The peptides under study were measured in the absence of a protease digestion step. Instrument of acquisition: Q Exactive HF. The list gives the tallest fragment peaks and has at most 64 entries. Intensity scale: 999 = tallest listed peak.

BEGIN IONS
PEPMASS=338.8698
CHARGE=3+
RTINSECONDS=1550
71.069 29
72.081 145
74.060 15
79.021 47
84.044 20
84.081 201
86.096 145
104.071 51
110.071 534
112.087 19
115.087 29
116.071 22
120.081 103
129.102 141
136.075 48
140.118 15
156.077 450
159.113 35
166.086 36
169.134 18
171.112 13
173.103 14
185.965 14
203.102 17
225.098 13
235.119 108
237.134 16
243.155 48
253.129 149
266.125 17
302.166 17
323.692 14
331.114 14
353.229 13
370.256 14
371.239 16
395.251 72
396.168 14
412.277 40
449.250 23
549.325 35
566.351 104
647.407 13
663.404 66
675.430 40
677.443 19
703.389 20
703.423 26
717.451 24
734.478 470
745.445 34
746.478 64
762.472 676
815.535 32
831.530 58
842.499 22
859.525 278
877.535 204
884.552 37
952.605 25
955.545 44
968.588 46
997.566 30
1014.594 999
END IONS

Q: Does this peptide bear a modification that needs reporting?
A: No, none to report.

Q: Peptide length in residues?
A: 9 residues.

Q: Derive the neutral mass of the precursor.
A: 1013.588 Da, calculated as (m/z − 1.00728) × 3.

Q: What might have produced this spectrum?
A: {"RVRPGPVPH": "almost certain, 99%"}

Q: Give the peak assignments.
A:
72.081 immonium V
110.071 immonium H
112.087 immonium R-17
120.081 b2-17^2+
156.077 y1
235.119 y2-18
253.129 y2
302.166 y6^2+
323.692 b6-17^2+
353.229 internal-VRP
395.251 b3-17
412.277 b3
449.250 y4
549.325 b5-17
566.351 b5
663.404 b6
734.478 a7
745.445 b7-17
762.472 b7
831.530 a8
842.499 b8-17
859.525 b8
1014.594 parent

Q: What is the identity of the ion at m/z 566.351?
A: Peak at m/z 566.351, assigned b5: the first 5 residues (RVRPG), charge 1+.